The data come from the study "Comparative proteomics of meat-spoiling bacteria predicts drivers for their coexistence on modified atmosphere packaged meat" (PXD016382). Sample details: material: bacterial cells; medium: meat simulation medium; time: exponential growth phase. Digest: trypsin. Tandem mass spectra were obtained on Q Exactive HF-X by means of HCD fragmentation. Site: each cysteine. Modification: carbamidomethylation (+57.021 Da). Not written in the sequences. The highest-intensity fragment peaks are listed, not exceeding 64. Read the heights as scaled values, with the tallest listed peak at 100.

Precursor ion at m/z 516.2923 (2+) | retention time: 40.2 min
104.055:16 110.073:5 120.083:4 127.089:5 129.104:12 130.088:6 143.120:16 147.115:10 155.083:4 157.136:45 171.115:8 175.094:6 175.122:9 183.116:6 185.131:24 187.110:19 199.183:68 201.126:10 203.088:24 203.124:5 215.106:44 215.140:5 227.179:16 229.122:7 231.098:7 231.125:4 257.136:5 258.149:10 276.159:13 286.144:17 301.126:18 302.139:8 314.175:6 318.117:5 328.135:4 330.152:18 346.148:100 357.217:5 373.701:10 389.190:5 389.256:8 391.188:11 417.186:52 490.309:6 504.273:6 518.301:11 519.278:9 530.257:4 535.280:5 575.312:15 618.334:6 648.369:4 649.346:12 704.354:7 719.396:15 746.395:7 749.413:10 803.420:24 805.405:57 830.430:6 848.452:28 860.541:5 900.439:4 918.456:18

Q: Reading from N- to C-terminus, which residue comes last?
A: Lysine (K)

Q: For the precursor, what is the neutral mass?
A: It comes to 1030.570 Da, via (m/z − 1.00728) × 2.

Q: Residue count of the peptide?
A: The peptide is 9 residues long.

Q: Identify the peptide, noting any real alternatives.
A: LITEALDEK
Confidence: very high, 99%
Other possibilities: none

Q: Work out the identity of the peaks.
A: 129.104 [y1-H2O] | 130.088 [y1-NH3] | 147.115 [y1] | 199.183 [a2] | 227.179 [b2] | 258.149 [y2-H2O] | 276.159 [y2] | 302.139 [int(TEA)] | 314.175 [int(EAL)] | 391.188 [y3] | 504.273 [y4] | 575.312 [y5] | 704.354 [y6] | 805.405 [y7]

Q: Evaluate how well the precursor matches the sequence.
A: Error in ppm: +14.9 (calculated m/z 516.2846).

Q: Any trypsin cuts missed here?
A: No missed sites.